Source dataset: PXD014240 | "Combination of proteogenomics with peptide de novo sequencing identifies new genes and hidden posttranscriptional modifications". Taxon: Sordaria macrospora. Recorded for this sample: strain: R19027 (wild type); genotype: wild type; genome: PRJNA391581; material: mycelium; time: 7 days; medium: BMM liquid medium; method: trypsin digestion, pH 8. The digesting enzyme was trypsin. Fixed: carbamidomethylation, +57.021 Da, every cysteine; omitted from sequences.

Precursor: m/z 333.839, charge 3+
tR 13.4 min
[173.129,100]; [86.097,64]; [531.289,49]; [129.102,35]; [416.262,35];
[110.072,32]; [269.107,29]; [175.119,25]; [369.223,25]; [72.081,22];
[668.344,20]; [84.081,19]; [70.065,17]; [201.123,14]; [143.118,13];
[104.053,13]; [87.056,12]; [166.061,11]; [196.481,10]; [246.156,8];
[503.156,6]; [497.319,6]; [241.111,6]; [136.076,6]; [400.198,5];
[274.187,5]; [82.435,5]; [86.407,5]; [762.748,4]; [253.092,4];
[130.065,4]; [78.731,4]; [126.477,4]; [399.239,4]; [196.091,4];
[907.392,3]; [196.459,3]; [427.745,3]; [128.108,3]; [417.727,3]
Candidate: SLMHDGLAR
P(correct): 0.99
Mods: none
Monoisotopic mass: 998.4967 Da
Intensity explained: 64%
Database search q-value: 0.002
Taxon: Sordaria macrospora
Neutral mass: 998.495 Da
Order not shown by the fragments: S1-L2, G6-L7
Annotation: 173.129 = a(2), 86.097 = imm. L/I, 531.289 = y(5), 416.262 = y(4), 110.072 = imm. H, 269.107 = internal MH, 175.119 = y(1), 668.344 = y(6), 201.123 = b(2), 104.053 = imm. M, 246.156 = y(2), 241.111 = internal MH-CO, 400.198 = y(7)^2, 253.092 = internal HD, 399.239 = y(4)-NH3